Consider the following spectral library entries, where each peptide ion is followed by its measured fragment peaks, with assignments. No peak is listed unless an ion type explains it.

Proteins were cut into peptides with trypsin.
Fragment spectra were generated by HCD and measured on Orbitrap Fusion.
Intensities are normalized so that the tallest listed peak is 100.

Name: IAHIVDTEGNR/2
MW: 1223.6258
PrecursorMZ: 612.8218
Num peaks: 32
157.133 5 a2
175.118 3 y1
181.108 1 internal AH-CO
185.128 4 b2
209.102 10 internal AH
223.155 16 internal HI-CO
251.150 22 internal HI
304.176 5 b3-H2O
322.187 100 b3
346.182 11 y3
350.218 3 internal HIV
407.276 8 a4
421.254 2 internal AHIV
435.271 24 b4
465.244 2 internal HIVD
475.225 2 y4
506.343 1 a5
520.759 50 y9(2+)
521.260 62 y9(2+) iso1
534.339 7 b5
556.277 11 y10(2+)
556.779 13 y10(2+) iso1
557.280 14 y10(2+) iso2
576.272 18 y5
603.814 1 precursor-H2O(2+)
604.316 2 precursor-H2O(2+) iso1
649.364 3 b6
691.299 21 y6
790.367 70 y7
879.459 1 b8
903.450 38 y8
1040.507 3 y9
ID confidence: very high, 99%